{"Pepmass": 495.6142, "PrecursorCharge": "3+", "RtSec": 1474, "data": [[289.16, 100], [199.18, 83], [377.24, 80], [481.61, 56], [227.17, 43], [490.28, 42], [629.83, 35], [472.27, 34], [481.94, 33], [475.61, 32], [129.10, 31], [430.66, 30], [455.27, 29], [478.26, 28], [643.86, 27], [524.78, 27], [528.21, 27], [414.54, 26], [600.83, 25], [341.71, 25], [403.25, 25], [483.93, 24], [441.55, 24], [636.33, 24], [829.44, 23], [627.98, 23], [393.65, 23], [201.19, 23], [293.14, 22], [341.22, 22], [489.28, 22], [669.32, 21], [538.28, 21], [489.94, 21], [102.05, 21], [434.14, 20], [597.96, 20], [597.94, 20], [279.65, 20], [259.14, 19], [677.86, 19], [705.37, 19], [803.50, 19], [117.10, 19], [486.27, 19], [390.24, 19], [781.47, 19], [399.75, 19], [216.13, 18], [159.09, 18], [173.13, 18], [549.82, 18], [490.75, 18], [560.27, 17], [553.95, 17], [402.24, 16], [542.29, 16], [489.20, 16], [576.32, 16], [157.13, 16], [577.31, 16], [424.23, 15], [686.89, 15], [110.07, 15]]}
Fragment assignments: 289.16 y3 +GGR, 402.24 y4 +L, 489.28 y5 +S, 576.32 y6 +S, 629.83 y11²⁺, 227.17 b2 +LI, 341.71 b5²⁺ +FHK[Carbamyl], 781.47 b6 +V, 455.27 b7²⁺ +Q, 542.29 b9²⁺ +SS, 279.65 y6-H2O²⁺, 677.86 y12-NH3²⁺, 490.28 b8-NH3²⁺, 199.18 a2, 489.94 p-NH3³⁺, 110.07 H immonium
Top hit: LIFHK[Carbamyl]VQSSLGGR
Certainty: moderate
Neutral mass: 1483.821 Da

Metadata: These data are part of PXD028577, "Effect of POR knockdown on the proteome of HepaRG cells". Sample from Homo sapiens. Proteomic effects of CRISPR/Cas9-mediated POR knockdown in the human hepatic cell line HepaRG were studied. Two independent POR knockdown lines were compared with a vector control line using label-free LC-MS/MS, with three biological replicates each. Conditions of this sample: strain: HepaRG; material: differentiated HepaRG cells; genotype: vector control. The protease used was trypsin. Measured on 6550 iFunnel Q-TOF LC/MS.